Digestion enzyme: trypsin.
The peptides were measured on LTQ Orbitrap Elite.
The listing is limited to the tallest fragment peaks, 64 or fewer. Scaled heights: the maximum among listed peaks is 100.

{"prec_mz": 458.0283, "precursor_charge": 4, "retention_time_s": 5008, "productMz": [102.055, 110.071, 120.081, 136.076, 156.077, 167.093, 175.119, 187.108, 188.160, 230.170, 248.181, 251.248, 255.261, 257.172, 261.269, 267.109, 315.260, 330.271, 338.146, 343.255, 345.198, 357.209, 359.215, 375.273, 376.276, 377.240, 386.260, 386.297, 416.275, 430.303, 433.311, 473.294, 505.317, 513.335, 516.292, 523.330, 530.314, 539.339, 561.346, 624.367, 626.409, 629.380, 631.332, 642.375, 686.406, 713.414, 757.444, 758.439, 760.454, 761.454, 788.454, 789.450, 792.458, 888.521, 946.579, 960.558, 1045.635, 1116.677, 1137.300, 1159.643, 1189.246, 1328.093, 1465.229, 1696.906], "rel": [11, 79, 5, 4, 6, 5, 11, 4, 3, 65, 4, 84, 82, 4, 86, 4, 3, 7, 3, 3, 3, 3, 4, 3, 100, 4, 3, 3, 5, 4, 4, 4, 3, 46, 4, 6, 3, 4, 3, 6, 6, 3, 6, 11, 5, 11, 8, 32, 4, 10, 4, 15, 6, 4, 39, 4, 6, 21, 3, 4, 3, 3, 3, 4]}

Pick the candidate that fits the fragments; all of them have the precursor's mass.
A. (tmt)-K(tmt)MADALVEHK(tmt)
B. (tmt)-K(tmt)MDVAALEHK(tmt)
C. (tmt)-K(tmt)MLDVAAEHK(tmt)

C

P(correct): 99%
Marked peaks:
ion	m/z
y1	376.276
imm. H	110.071
whole tag	230.170
y2	513.335
b4	946.579
b6	1116.677
y4	713.414
imm. E	102.055
y3	642.375
y3-H2O	624.367
b5++	523.330
b5	1045.635
b3++	416.275
y2++	257.172
y4++	357.209
internal-AEH	338.146